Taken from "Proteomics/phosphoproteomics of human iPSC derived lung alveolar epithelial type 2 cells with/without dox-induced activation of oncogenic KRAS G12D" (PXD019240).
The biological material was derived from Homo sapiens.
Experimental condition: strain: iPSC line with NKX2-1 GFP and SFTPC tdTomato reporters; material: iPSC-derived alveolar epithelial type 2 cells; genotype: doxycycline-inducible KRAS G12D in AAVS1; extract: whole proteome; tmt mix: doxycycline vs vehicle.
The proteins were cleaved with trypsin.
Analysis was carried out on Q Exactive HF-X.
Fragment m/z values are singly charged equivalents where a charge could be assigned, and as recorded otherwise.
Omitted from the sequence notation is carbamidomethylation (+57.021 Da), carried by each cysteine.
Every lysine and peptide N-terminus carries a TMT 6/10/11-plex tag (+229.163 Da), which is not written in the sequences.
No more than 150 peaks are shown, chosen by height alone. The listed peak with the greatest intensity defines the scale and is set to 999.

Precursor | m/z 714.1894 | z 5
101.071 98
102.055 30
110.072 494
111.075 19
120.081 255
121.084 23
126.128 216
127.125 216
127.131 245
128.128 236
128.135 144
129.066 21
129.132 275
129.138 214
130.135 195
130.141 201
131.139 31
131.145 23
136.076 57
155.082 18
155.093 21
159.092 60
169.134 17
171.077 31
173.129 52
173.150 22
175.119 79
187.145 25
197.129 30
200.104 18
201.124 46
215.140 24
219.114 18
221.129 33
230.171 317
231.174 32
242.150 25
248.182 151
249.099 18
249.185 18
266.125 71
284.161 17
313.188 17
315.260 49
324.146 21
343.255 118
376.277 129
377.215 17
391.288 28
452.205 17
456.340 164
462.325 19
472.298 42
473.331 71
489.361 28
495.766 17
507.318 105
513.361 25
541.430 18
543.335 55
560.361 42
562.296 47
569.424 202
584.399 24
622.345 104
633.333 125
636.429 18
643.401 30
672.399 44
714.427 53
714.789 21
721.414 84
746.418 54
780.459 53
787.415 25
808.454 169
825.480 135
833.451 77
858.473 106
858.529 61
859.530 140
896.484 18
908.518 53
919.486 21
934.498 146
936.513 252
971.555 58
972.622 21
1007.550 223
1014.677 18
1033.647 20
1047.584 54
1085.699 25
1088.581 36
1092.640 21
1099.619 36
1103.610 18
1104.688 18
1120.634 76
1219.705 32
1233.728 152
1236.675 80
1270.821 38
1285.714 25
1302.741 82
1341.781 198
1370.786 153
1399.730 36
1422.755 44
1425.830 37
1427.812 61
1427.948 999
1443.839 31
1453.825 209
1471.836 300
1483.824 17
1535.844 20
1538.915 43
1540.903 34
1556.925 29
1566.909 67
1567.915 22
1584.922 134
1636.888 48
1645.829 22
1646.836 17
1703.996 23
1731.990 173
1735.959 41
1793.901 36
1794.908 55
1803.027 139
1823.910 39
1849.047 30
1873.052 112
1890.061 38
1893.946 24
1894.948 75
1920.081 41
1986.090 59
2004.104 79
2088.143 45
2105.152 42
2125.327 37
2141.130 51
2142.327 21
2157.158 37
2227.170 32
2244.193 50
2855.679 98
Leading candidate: LDKFAAEHTIFASNTSSLQITSIANATTR
Probability: 0.99
PTMs: only the fixed ones
Error: -1.1 ppm
Matched intensity: 47%
Backbone bonds with an ion: 20 of 28
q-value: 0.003
Neutral mass: 3565.911 Da
Order not shown by the fragments: D2-A5, S16-Q19, N25-A26
Assignments:
175.119,y1
377.215,y3
562.296,y5
633.333,y6
746.418,y7
833.451,y8
934.498,y9
1047.584,y10
343.255,b1
1033.647,b5
1104.688,b6
1233.728,b7
1370.786,b8
1471.836,b9
1584.922,b10
1731.990,b11
1803.027,b12
1890.061,b13
2004.104,b14
2105.152,b15
1453.825,b9-H2O
1566.909,b10-H2O
1986.090,b14-H2O
315.260,a1
1443.839,a9
1556.925,a10
1703.996,a11
101.071,immonium Q
102.055,immonium E
110.072,immonium H
120.081,immonium F
230.171,tag ion
126.128,tag reporter
127.125,tag reporter
127.131,tag reporter
128.128,tag reporter
128.135,tag reporter
129.132,tag reporter
129.138,tag reporter
130.135,tag reporter
130.141,tag reporter
131.139,tag reporter
131.145,tag reporter
111.075,immonium H iso1
121.084,immonium F iso1
231.174,tag ion iso1
1567.915,b10-H2O iso1